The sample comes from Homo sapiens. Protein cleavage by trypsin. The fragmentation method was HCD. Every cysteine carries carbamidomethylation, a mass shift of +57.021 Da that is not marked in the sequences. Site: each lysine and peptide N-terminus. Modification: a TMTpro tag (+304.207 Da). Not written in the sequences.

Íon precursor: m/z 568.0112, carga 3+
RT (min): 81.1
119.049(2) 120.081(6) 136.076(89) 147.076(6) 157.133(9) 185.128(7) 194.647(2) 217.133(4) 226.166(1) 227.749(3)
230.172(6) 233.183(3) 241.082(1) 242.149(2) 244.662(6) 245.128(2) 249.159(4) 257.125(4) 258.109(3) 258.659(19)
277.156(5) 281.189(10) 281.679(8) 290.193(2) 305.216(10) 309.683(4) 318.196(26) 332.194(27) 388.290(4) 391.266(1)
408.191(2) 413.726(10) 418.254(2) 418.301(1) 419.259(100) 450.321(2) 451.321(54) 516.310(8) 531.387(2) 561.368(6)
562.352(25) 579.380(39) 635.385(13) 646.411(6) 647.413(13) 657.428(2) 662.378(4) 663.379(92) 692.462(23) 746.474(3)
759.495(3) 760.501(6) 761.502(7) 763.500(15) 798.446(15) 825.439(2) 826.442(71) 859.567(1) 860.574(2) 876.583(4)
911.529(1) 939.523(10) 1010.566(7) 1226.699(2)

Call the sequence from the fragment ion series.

The neutral mass is 1701.012 Da for the 3+ precursor at m/z 568.0112.

y series, C-terminal residue first, counted from water plus a proton (19.018):
y1 451.321: +432.303 = K(+304.21)
y2 579.380: +128.059 = Q
y3 692.462: +113.082 = L/I
y4 763.500: +71.038 = A
y5 876.583: +113.083 = L/I
From: last y ion; to: whole peptide (MH+); difference: 825.44 = an unresolved gap

Here is the b series, read from the N-terminus and starting from a proton (1.007):
b1 419.259: +418.252 = N with the terminal +304.21
b2 516.310: +97.051 = P
b3 663.379: +147.069 = F
b4 826.442: +163.063 = Y
b5 939.523: +113.081 = L/I
b6 1010.566: +71.043 = A
Going from the last b ion to the whole peptide (MH+ minus water): 673.44 = an unresolved gap

The matching sequence is NPFYLALQK, which has a calculated mass of 1701.011 Da. The masses do not tell L from I, so that choice is not read from the ladders.

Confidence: 99%
Fragment annotation: imm(F) (120.081) | imm(Y) (136.076) | internal LA-CO (157.133) | internal LA (185.128) | internal PF-CO (217.133) | y1²⁺ (226.166) | internal LQ (242.149) | internal PF (245.128) | internal YL-CO (249.159) | internal YL (277.156) | y2-NH3²⁺ (281.679) | y2²⁺ (290.193) | intact tag (305.216) | a1 (391.266) | internal PFY (408.191) | b1 (419.259) | y1 (451.321) | b2 (516.310) | y2-H2O (561.368) | y2-NH3 (562.352) | y2 (579.380) | a3 (635.385) | b3 (663.379) | y3 (692.462) | y4-NH3 (746.474) | y4 (763.500) | a4 (798.446) | b4 (826.442) | y5 (876.583) | a5 (911.529) | b5 (939.523) | b6 (1010.566)